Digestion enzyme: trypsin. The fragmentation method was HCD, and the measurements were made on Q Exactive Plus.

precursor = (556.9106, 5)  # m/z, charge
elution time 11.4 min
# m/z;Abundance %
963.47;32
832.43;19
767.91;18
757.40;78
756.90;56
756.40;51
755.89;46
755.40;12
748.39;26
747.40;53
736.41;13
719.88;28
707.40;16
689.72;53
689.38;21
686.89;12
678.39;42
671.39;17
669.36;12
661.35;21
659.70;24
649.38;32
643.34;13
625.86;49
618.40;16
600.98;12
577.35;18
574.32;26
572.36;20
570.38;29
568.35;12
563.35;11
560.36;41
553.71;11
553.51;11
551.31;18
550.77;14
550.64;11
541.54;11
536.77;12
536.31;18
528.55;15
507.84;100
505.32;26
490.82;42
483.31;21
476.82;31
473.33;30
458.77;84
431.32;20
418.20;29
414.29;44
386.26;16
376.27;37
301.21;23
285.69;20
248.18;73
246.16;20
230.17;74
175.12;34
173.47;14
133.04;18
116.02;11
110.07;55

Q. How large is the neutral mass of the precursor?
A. Evaluating 5 × (m/z − 1.00728) gives 2779.517 Da.

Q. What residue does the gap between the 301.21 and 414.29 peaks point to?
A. The two peaks differ by 113.08; this matches leucine or isoleucine (L/I), residue mass 113.08.

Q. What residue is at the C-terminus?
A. Lysine, symbol K.

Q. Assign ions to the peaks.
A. 376.27: y1; 560.36: y3; 507.84: y5 2+; 572.36: y6 2+; 686.89: y8 2+; 577.35: y9 3+; 649.38: y11 3+; 678.39: y12 3+; 707.40: y13 3+; 736.41: y14 3+; 301.21: b1; 414.29: b2; 574.32: b3; 661.35: b4; 748.39: b5; 563.35: y6-H2O 2+; 643.34: b4-H2O; 553.51: precursor-NH3 5+; 133.04: immonium C(cam); 230.17: cleaved tag; 553.71: precursor-NH3 5+ isotope

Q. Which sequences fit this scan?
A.
#1 (+229.16)-ALC(+57.02)SSSSEK(+229.16)NDEPK(+229.16)PSK(+229.16), probability 99%

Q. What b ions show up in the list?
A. b1, b2, b3, b4 and b5.